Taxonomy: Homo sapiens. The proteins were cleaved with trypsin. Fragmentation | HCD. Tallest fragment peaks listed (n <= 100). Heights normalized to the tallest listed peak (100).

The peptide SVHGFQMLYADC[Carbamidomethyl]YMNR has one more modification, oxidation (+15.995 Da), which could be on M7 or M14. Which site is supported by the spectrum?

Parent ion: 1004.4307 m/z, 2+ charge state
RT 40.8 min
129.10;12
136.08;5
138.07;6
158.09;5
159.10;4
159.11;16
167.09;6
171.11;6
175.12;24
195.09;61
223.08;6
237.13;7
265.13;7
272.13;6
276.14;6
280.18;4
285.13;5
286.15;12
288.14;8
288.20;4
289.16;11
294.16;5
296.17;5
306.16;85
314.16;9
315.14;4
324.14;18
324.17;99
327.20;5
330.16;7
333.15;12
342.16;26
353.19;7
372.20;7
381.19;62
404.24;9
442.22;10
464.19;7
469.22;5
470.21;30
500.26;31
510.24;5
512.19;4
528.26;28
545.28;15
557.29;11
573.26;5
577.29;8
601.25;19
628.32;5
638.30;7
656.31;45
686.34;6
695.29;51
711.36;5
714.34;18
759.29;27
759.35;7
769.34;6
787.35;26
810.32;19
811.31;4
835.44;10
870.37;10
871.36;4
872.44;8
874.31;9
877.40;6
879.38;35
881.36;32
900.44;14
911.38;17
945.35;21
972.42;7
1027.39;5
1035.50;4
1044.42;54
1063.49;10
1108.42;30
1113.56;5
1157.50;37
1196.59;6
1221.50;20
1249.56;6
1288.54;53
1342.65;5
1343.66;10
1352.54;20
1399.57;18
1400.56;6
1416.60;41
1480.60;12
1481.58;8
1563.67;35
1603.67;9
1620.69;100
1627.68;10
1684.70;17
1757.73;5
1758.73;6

Localization to M14 is in line with y5 at 759.29, b7 at 787.35 and y8 at 1108.42; localization to M7 is not. The peptide is SVHGFQMLYADC[Carbamidomethyl]YM[Oxidation]NR; the site is M14.

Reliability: 0.99
Peak identities: 175.12 (y1 +R); 289.16 (y2 +N); 759.29 (y5 +C[Carbamidomethyl]YM[Oxidation]); 874.31 (y6 +D); 945.35 (y7 +A); 1108.42 (y8 +Y); 1221.50 (y9 +L); 1352.54 (y10 +M); 1480.60 (y11 +Q); 1627.68 (y12 +F); 1684.70 (y13 +G); 911.38 (y14^2 +H); 324.17 (b3 +SVH); 381.19 (b4 +G); 528.26 (b5 +F); 656.31 (b6 +Q); 787.35 (b7 +M); 900.44 (b8 +L); 1063.49 (b9 +Y); 1249.56 (b11 +AD); 158.09 (y1-17); 272.13 (y2-17); 372.20 (y3-64); 695.29 (y5-64); 810.32 (y6-64); 881.36 (y7-64); 1044.42 (y8-64); 1157.50 (y9-64); 1288.54 (y10-64); 1416.60 (y11-64); 1563.67 (y12-64); 1620.69 (y13-64); 879.38 (y14-64^2); 306.16 (b3-18); 510.24 (b5-18); 638.30 (b6-18); 769.34 (b7-18); 159.11 (a2); 296.17 (a3); 353.19 (a4); 500.26 (a5); 628.32 (a6); 872.44 (a8); 1035.50 (a9); 294.16 (int(VHG)); 333.15 (int(GFQ)); 342.16 (int(HGF)); 464.19 (int(GFQM)); 470.21 (int(HGFQ)); 136.08 (imm Y)